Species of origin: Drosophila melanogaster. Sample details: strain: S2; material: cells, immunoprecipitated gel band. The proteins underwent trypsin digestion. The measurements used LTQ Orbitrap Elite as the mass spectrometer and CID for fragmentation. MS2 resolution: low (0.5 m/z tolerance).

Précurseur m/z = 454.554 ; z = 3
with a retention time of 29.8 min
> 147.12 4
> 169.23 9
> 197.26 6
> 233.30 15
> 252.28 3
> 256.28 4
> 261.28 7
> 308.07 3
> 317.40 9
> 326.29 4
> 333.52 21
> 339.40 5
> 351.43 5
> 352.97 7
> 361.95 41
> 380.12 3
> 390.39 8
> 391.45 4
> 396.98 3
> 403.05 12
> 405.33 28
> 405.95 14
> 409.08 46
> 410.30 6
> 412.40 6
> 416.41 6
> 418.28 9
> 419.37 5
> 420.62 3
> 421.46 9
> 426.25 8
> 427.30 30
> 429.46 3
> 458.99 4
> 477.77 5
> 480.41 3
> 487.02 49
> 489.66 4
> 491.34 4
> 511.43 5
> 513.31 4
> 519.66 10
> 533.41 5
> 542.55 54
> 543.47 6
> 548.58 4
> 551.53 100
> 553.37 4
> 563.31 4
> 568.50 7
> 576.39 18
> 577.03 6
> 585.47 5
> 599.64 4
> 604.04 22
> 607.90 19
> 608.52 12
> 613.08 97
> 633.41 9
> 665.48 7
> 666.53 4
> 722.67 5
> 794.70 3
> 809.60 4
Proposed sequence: M[Oxidation]LEYSGPGH[Carbamidomethyl]GIK
Confidence: likely, 70%
Explained peaks:
y1+ 147.12
y3+ 317.40
y6++ 333.52
y7++ 361.95
y8++ 405.33
y9++ 487.02
y4+ 511.43
y10++ 551.53
b4+ 553.37
y11++ 607.90
b11++ 608.52
y6+ 665.48